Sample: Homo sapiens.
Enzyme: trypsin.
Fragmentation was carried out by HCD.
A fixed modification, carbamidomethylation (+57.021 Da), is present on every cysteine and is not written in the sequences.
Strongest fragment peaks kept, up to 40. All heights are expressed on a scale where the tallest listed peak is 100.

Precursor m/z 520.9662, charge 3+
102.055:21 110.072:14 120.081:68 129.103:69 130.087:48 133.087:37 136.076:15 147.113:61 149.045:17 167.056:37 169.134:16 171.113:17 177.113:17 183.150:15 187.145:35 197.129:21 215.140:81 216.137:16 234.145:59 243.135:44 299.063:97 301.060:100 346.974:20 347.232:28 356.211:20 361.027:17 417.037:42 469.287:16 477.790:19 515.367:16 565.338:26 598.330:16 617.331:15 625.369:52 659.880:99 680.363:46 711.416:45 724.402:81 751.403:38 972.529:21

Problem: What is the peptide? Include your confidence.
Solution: LEIRAQVADAFLSK, 99%

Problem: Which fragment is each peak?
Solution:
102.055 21 imm(E)
110.072 14 none
120.081 68 imm(F)
129.103 69 y1-H2O
130.087 48 y1-NH3
133.087 37 none
136.076 15 none
147.113 61 y1
149.045 17 none
167.056 37 none
169.134 16 none
171.113 17 int(VA)
177.113 17 none
183.150 15 none
187.145 35 none
197.129 21 none
215.140 81 a2
216.137 16 y2-H2O
234.145 59 y2
243.135 44 b2
299.063 97 none
301.060 100 none
346.974 20 none
347.232 28 y3
356.211 20 b6++
361.027 17 none
417.037 42 none
469.287 16 int(IRAQ)
477.790 19 none
515.367 16 none
565.338 26 y5
598.330 16 none
617.331 15 none
625.369 52 none
659.880 99 y12++
680.363 46 y6
711.416 45 b6
724.402 81 y13++
751.403 38 y7
972.529 21 none

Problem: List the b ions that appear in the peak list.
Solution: b2 and b6.

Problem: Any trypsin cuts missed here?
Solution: Yes, 1: after R4.

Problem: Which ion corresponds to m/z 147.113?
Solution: The ion at m/z 147.113 is y1, corresponding to the last residue (K), charge 1+.

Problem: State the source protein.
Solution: Conserved oligomeric Golgi complex subunit 6 (COG6, Q9Y2V7), residues 146 to 159.